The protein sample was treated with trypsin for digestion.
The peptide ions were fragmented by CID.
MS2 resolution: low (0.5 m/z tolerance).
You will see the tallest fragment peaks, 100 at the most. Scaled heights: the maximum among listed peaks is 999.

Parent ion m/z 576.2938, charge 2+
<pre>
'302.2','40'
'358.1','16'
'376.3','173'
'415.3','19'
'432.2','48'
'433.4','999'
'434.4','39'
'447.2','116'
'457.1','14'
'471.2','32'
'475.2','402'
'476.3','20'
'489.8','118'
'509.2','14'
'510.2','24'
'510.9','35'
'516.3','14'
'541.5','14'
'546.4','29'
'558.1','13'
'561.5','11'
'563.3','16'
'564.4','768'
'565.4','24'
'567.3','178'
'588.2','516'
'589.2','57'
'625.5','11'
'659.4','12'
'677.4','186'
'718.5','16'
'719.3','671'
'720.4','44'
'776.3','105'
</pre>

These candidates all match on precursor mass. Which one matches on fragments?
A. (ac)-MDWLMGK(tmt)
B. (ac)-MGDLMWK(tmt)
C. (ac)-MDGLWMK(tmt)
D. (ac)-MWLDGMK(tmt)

(ac)-MDWLMGK(tmt), candidate A.

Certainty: 99%
Labelled peaks: 376.3 (y1) | 433.4 (y2) | 564.4 (y3) | 677.4 (y4) | 432.2 (y5^2) | 489.8 (y6^2) | 475.2 (b3) | 588.2 (b4) | 719.3 (b5) | 776.3 (b6) | 546.4 (y3-H2O) | 447.2 (a3) | 567.3 (precursor-H2O^2) | 434.4 (y2+i) | 476.3 (b3+i) | 565.4 (y3+i) | 589.2 (b4+i) | 720.4 (b5+i)